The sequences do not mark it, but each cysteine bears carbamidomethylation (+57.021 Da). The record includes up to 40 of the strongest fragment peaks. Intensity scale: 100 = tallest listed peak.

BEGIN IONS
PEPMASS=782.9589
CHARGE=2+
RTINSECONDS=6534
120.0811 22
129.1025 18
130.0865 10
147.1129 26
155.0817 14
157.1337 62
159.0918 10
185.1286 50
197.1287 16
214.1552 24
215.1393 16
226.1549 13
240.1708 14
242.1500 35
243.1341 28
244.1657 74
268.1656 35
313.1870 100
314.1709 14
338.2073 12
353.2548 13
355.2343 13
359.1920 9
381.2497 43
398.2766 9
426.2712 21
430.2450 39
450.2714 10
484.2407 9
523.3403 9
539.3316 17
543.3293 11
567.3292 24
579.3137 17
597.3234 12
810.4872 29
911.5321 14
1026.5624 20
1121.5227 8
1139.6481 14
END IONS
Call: ALQLLDTPGILWPK
How sure: high
Not ruled out: none in contention
Modifications: none; Calculated mass: 1563.9025 Da; Precursor mass error: +0.5 ppm; Bonds covered: 10 of 13; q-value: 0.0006; Neutral mass: 1563.903 Da
Fragment annotation: 129.10 y1-H2O, 130.09 y1-NH3, 147.11 y1, 155.08 internal-PG, 157.13 a2, 159.09 immonium W, 185.13 b2, 214.16 internal-LQ-CO, 226.15 y2-H2O, 242.15 internal-LQ, 244.17 y2, 268.17 internal-PGI, 313.19 b3, 355.23 internal-LQL, 381.25 internal-PGIL, 398.28 a4, 426.27 b4, 430.25 y3, 543.33 y4, 567.33 internal-PGILW, 810.49 y7, 911.53 y8, 1026.56 y9, 1139.65 y10

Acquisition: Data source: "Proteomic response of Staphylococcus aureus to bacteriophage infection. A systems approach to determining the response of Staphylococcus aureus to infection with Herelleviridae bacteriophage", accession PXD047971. Organism: Staphylococcus aureus. Sample details: strain: SA191REV (sequence type 239); material: cells; medium: LB. Enzymatic digestion was performed using trypsin. Measured on Q Exactive HF.